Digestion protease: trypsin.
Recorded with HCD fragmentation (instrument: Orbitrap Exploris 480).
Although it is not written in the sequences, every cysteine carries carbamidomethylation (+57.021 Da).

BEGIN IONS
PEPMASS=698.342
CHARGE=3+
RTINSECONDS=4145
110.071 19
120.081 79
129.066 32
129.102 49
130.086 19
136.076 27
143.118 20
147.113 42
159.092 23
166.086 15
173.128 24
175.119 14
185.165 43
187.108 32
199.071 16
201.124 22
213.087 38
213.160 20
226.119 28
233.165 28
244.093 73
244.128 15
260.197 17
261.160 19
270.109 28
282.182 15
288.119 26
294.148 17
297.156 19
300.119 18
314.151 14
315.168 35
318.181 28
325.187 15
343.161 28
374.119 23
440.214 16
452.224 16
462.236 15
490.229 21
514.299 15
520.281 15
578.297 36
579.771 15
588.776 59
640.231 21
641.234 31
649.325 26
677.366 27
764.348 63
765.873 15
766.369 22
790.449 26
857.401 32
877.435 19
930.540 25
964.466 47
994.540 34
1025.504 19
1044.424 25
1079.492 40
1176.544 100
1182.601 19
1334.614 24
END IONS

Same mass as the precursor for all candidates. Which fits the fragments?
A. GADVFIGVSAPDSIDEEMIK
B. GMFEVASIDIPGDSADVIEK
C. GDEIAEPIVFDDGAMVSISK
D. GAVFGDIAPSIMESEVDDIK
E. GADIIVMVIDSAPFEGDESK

A, namely GADVFIGVSAPDSIDEEMIK. Looking at matched b and y ions, we get 15 for A, 1 for B, 1 for C, 3 for D and 4 for E.

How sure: 99%
Peak labels: 1176.544 (y10), 120.081 (immonium F), 244.093 (b3), 764.348 (y6), 588.776 (y10++), 129.102 (y1-H2O), 964.466 (y8), 147.113 (y1), 1079.492 (y9), 315.168 (a4), 129.066 (b2), 343.161 (b4), 318.181 (int. FIG), 226.119 (int. GVS-H2O), 649.325 (y5), 1334.614 (y12), 374.119 (int. DEE), 490.229 (b5), 130.086 (y1-NH3), 877.435 (y7), 300.119 (int. PDS), 260.197 (y2), 462.236 (a5), 244.128 (int. GVS), 520.281 (y4), 579.771 (y10-H2O++)
Probably mixed in: ESALGFLVGQVM[+15.9949]K (2+, m/z 697.87): 288.119 (b3), 294.148 (y2), 578.297 (y5), 677.366 (y6), 790.449 (y7), 994.540 (y9)